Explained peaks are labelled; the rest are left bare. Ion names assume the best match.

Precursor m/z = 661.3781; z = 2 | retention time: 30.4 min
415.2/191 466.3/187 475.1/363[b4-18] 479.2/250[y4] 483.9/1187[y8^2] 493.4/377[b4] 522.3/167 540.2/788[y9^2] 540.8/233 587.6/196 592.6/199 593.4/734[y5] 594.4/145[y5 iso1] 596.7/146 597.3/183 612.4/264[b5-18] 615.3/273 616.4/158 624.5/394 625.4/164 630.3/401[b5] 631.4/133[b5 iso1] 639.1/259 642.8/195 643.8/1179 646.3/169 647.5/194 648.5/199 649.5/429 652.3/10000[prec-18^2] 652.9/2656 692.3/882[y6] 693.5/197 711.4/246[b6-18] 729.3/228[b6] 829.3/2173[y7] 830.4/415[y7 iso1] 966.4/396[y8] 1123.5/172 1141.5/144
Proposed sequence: EILHHVNQAVR(+6)
Certainty: firm
Modifications: a heavy SILAC label on R11
Chemical formula: C51[13C]6H94N20O16
Calculated monoisotopic mass: 1320.7358 Da
Mass error: +4.4 ppm
Share of listed intensity explained: 70%
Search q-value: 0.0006
Protein match: Rho guanine nucleotide exchange factor 1 (Arhgef1, Q61210)
Protein's organism: Mus musculus

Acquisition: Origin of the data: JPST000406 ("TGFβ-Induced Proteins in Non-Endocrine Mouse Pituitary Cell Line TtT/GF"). Derived from Mus musculus. Sample conditions: strain: TtT/GF; material: cultured cells; silac mix: vehicle (light) and SB431542 TGFβ receptor I inhibitor (heavy); fraction: fraction 16. Proteolysis: trypsin. The instrument used was LTQ Orbitrap. Fragment m/z values are accurate only to about 0.5.